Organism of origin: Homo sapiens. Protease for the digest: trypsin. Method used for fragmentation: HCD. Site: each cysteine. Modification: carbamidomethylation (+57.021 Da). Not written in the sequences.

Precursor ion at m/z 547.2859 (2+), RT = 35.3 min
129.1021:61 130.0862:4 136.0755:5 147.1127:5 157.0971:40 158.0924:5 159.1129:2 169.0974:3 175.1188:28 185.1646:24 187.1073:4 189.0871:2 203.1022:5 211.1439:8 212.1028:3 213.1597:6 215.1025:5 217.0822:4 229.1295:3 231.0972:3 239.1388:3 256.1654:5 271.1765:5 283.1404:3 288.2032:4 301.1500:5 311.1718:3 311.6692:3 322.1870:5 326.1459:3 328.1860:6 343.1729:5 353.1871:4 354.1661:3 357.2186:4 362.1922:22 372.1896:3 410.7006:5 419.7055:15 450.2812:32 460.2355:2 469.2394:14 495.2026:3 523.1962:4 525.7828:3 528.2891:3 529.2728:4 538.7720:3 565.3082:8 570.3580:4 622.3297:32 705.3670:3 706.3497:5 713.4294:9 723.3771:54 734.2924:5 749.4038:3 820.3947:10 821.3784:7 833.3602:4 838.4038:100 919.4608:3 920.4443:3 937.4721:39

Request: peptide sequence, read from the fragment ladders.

Precursor: m/z 547.2859; charge: 2+; neutral mass: 1092.557 Da.

Here is the y series, read from the C-terminus and starting from water plus a proton (19.018):
y1 175.1188: +156.1010 = R
y2 322.1870: +147.0682 = F
y3 450.2812: +128.0942 = K
y4 565.3082: +115.0270 = D
y5 622.3297: +57.0215 = G
y6 723.3771: +101.0474 = T
y7 838.4038: +115.0267 = D
y8 937.4721: +99.0683 = V
Final y -> MH+: 156.09 = a mass that would fit R, or G + V

b ions read from the N-terminal end; the starting point is a proton (1.007):
b(n) 157.0971: +156.0898 = a mass that would fit R, or G + V
b(n) 256.1654: +99.0683 = V

From these steps alone: {156.0898}VDTGDKFR.

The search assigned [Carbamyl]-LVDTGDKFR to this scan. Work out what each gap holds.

Gap 156.0898 -> [Carbamyl]-L (156.090)
Calculated mass 1092.556 Da; observed 1092.557 Da.

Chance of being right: 0.99
Assigned peaks:
- y1, 175.1188
- y2, 322.1870
- y3, 450.2812
- y4, 565.3082
- y5, 622.3297
- y5++, 311.6692
- y6, 723.3771
- y6++, 362.1922
- y7, 838.4038
- y7++, 419.7055
- y8, 937.4721
- y8++, 469.2394
- b1, 157.0971
- b2, 256.1654
- y1-NH3, 158.0924
- y6-H2O, 705.3670
- y6-NH3, 706.3497
- y7-H2O, 820.3947
- y7-NH3, 821.3784
- y7-H2O++, 410.7006
- y8-NH3, 920.4443
- a1, 129.1021
- precursor-NH3++, 538.7720
- int VD-CO, 187.1073
- int DT-CO, 189.0871
- int VD, 215.1025
- int DT, 217.0822
- int GDK, 301.1500